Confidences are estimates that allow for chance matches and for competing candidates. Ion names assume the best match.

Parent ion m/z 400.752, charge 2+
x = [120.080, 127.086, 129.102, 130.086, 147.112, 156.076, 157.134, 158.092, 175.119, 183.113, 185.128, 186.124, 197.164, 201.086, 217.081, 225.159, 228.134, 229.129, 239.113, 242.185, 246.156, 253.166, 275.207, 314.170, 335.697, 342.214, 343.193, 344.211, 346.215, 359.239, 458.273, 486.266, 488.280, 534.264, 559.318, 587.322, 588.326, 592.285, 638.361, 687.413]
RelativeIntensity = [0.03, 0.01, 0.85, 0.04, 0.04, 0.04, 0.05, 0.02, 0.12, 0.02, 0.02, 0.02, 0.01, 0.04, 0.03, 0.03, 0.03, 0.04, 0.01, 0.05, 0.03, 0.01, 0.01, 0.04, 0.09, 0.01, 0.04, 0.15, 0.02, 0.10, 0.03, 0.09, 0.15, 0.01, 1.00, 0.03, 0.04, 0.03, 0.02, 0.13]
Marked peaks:
175.119	y1
246.156	y2
359.239	y3
488.280	y4
559.318	y5
687.413	y6
344.211	y6++
242.185	b2
158.092	y1-NH3
229.129	y2-NH3
342.214	y3-NH3
335.697	y6-NH3++
225.159	b2-NH3
157.134	int. IA-CO
185.128	int. IA
201.086	int. AE
314.170	int. AEI
Call: LKAEIAR
Est. probability: 99%
Modified residues: none; Chemical formula: C35H65N11O10; Explained intensity: 58%; Backbone bonds with an ion: 6 of 6; Observed mass: 799.489 Da; Order taken from the database: none

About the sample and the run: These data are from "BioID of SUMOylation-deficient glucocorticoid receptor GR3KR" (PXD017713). Sampled organism(s): Homo sapiens. enzyme=trypsin. Acquired on LTQ Orbitrap Elite with HCD.